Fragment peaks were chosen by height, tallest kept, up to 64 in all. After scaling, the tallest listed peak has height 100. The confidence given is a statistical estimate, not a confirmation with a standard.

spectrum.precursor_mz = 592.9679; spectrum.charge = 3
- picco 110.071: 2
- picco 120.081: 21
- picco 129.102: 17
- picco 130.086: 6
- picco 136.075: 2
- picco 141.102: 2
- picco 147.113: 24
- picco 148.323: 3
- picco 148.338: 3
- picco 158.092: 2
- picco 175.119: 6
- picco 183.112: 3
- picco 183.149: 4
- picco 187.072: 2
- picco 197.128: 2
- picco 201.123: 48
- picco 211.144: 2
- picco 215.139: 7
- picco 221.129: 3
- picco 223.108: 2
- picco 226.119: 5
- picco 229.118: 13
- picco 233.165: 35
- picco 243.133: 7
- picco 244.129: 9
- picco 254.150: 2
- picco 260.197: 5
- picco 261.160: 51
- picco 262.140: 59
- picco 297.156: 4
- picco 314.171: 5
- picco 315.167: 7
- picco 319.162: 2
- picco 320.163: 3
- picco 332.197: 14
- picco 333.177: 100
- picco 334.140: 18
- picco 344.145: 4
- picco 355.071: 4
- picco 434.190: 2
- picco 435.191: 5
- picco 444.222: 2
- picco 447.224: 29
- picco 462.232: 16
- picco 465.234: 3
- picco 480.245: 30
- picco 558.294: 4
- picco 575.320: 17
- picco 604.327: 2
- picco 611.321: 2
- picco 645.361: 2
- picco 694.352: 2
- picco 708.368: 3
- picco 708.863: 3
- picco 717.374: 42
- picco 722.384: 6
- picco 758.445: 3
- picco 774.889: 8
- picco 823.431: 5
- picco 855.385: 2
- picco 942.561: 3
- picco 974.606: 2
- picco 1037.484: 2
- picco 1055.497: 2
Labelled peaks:
175.12: y1
462.23: y4
575.32: y5
722.38: y6
823.43: y7
604.33: y10(2+)
717.37: y12(2+)
774.89: y13(2+)
229.12: b2
344.15: b3
855.39: b7
1055.50: b9
158.09: y1-NH3
444.22: y4-H2O
223.11: y4-NH3(2+)
558.29: y5-NH3
708.37: y12-H2O(2+)
708.86: y12-NH3(2+)
1037.48: b9-H2O
201.12: a2
314.17: int(LEA)
120.08: imm(F)
Top candidate: DLDPEREVTFLEASR [0.90]
Mods: none; Chemical formula: C76H121N21O28; Precursor error: +7.2 ppm; Explained intensity: 30%; Backbone bonds with an ion: 9 of 14

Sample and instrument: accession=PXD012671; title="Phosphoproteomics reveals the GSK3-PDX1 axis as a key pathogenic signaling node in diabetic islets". Species in the dataset: Homo sapiens and Mus musculus. Protease: trypsin. The measurements used Q Exactive as the mass spectrometer and HCD for fragmentation.